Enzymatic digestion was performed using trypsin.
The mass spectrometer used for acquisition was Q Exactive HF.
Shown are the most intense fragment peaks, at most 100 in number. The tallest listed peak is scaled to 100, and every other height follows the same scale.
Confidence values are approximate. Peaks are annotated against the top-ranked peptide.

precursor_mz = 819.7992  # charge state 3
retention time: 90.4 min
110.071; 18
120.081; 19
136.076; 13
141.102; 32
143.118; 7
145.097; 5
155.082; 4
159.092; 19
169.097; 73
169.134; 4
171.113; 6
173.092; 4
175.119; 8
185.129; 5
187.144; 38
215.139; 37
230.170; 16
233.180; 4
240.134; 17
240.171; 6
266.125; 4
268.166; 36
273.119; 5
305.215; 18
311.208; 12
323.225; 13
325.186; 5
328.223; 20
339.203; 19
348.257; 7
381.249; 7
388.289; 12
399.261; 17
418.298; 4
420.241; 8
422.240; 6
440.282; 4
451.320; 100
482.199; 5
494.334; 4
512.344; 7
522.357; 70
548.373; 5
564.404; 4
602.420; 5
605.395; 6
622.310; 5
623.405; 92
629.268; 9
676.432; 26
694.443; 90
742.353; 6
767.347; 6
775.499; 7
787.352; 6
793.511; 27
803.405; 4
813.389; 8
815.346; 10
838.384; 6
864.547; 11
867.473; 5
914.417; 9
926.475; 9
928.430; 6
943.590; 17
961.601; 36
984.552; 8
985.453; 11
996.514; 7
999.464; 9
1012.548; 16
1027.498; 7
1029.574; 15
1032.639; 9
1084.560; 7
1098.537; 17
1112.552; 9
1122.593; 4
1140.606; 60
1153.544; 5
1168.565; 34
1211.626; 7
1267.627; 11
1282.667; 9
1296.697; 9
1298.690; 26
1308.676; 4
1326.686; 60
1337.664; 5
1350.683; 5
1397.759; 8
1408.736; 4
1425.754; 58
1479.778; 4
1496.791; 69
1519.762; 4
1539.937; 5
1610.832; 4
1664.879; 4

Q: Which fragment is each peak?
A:
451.32: y1 +K[TMTpro]
522.36: y2 +A
623.41: y3 +T
694.44: y4 +A
793.51: y5 +V
864.55: y6 +A
961.60: y7 +P
1032.64: y8 +A
215.14: b2 +TL
328.22: b3 +L
399.26: b4 +A
512.34: b5 +L
1012.55: b9
1140.61: b10 +Q
1326.69: b11 +W
1425.75: b12 +V
1496.79: b13 +A
1664.88: b15 +PA
605.40: y3-H2O
676.43: y4-H2O
775.50: y5-H2O
943.59: y7-H2O
381.25: b4-H2O
494.33: b5-H2O
1122.59: b10-H2O
1308.68: b11-H2O
1408.74: b12-NH3
187.14: a2
984.55: a9
1298.69: a11
1397.76: a12
141.10: AP-CO internal
143.12: VA-CO internal
145.10: AT-CO internal
155.08: AT-H2O internal
169.10: AP internal
171.11: VA internal
173.09: AT internal
185.13: LA internal
240.13: APA internal
266.13: HQ internal
268.17: VAP internal
339.20: VAPA internal
482.20: TDHQ internal
110.07: immonium H
120.08: immonium F
159.09: immonium W
305.22: cleaved tag

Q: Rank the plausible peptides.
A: {"TLLALFTDHQWVAPAVATAK[TMTpro]": "confident, 99%"}

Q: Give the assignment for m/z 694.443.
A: At m/z 694.443 the ion is y4, which denotes the last 4 residues (ATAK), charge 1+.

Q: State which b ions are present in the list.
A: b2, b3, b4, b5, b9, b10, b11, b12, b13 and b15.

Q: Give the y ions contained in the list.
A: y1, y2, y3, y4, y5, y6, y7 and y8.

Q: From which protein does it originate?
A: Neuroligin-2 (Nlgn2, Q62888), residues 450 to 469.